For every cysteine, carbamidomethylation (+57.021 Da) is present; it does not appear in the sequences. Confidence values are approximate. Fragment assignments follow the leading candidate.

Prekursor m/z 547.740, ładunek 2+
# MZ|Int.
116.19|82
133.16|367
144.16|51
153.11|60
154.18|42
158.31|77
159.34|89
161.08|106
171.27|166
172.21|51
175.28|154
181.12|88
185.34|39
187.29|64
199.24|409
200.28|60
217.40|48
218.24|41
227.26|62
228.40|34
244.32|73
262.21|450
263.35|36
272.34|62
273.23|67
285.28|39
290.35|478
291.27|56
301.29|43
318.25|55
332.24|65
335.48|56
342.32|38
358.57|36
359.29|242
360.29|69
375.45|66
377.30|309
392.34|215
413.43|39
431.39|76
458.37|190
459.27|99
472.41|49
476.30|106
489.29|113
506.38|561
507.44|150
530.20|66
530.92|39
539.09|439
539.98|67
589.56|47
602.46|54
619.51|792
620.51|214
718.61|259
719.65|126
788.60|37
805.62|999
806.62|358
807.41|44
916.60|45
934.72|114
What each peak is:
ion	m/z
y1	175.28
y3	392.34
y4	506.38
y5	619.51
y6	718.61
y7	805.62
y8	934.72
b2	290.35
b3	377.30
b4	476.30
b5	589.56
y1-NH3	158.31
y2-NH3	318.25
y4-NH3	489.29
y5-NH3	602.46
y7-NH3	788.60
y8-H2O	916.60
b2-H2O	272.34
b3-H2O	359.29
b4-H2O	458.37
a1	133.16
a2	262.21
prec-H2O^2	539.09
b3-H2O iso1	360.29
y4 iso1	507.44
y5 iso1	620.51
y6 iso1	719.65
y7 iso1	806.62
First choice: CESVINGCR
Match confidence: firm
Molecular formula: C41H71N15O16S2
Calculated monoisotopic mass: 1093.4645 Da
Matched intensity: 74%
Bond coverage: 7 of 8
Source protein: Neurogenic locus notch homolog protein 1 (Notch1, Q01705)
Protein positions: 1304-1312
Organism: Mus musculus

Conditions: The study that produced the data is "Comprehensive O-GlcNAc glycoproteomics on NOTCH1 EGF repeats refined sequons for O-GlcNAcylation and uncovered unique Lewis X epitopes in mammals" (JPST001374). In terms of species, the sample is from Mus musculus. Conditions of this sample: genotype: EOGT and FUT9 overexpression. Digested with trypsin. Spectra were recorded on Orbitrap Fusion using HCD fragmentation. Fragment tolerance: 0.5 m/z.